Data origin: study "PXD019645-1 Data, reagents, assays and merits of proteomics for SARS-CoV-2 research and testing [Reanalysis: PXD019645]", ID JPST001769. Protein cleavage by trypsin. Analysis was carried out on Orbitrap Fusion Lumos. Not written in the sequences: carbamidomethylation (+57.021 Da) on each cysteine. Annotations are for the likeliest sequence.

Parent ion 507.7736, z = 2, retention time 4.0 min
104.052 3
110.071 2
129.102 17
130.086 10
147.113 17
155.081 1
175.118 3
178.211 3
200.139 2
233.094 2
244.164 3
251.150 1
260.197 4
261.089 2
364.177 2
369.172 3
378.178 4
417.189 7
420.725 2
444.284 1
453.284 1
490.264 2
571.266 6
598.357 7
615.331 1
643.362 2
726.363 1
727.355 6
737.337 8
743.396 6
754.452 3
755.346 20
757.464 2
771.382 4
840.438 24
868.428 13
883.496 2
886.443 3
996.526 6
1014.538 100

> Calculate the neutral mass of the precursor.
1013.533 Da, i.e. (m/z − 1.00728) × 2.

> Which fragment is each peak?
104.052 is immonium M; 129.102 is y1-H2O; 130.086 is y1-NH3; 147.113 is y1; 233.094 is a2; 260.197 is y2; 261.089 is b2; 369.172 is b7-H2O^2; 378.178 is b7^2; 417.189 is b3; 444.284 is y4; 571.266 is b5; 598.357 is y6; 727.355 is a7; 737.337 is b7-H2O; 754.452 is y7; 755.346 is b7; 840.438 is a8; 868.428 is b8; 883.496 is y8; 1014.538 is precursor

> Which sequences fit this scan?
MERPGPSLK
Assignment confidence: 99%